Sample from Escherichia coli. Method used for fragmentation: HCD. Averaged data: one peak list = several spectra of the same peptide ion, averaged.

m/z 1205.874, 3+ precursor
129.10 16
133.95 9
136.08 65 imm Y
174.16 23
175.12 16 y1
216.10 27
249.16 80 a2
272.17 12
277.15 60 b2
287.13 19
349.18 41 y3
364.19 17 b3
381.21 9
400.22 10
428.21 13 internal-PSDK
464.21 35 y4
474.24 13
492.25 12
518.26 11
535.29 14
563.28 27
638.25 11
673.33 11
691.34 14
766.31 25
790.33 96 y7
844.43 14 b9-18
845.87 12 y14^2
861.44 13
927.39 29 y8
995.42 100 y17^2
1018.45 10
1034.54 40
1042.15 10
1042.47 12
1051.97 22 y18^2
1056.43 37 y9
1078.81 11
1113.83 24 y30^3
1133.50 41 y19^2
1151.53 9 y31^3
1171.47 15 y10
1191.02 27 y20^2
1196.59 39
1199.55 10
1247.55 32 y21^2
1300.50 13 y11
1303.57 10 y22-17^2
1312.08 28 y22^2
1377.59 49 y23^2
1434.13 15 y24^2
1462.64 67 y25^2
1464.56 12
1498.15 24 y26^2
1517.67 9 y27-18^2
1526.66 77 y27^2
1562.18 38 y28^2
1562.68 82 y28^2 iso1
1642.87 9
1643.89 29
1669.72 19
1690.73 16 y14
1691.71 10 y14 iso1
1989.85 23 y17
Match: YLSQ(deam)AGAGLMELDYLPSDKVYEDEHPNDDSSR
How sure: 99%
Modified residues: deamidation on Q4; Monoisotopic mass: 3614.5995 Da; Share of listed intensity explained: 72%; Bond coverage: 24 of 31; Protein's organism: Escherichia coli